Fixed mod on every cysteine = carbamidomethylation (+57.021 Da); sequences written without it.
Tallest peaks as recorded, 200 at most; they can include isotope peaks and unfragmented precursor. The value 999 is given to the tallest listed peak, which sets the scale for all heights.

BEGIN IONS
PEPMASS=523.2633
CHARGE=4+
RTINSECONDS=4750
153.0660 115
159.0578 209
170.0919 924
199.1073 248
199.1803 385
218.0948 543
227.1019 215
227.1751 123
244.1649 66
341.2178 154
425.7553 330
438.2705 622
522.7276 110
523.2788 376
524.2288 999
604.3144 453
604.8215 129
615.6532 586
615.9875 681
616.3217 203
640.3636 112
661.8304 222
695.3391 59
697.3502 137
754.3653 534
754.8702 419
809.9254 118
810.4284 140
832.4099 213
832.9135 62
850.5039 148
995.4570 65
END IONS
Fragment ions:
218.0948  a2
244.1649  y2
341.2178  y3
425.7553  y8(2+)
438.2705  y4
615.6532  y17(3+)
615.9875  y17(3+) iso1
616.3217  y17(3+) iso2
640.3636  y6
697.3502  precursor(3+)
809.9254  y15(2+)
810.4284  y15(2+) iso1
850.5039  y8
Proposed sequence: NMPEGPYKADHPLTTPPPK [90%]
PTMs: none
Chemical formula: C94H144N24O28S
Share of listed intensity explained: 40%
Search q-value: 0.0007
From protein: NADH-quinone oxidoreductase subunit C/D (nuoC, Q88FH5)
Taxon: Pseudomonas putida

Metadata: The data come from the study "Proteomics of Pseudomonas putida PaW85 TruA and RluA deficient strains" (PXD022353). Sample organism: Pseudomonas putida KT2440. Sample conditions: strain: PaW85 (KT2440 isogenic); material: whole cells; genotype: wild type; medium: M9 glucose + casamino acids; time: mid-log phase. Enzyme used for proteolysis: trypsin. Data were collected on LTQ Orbitrap XL.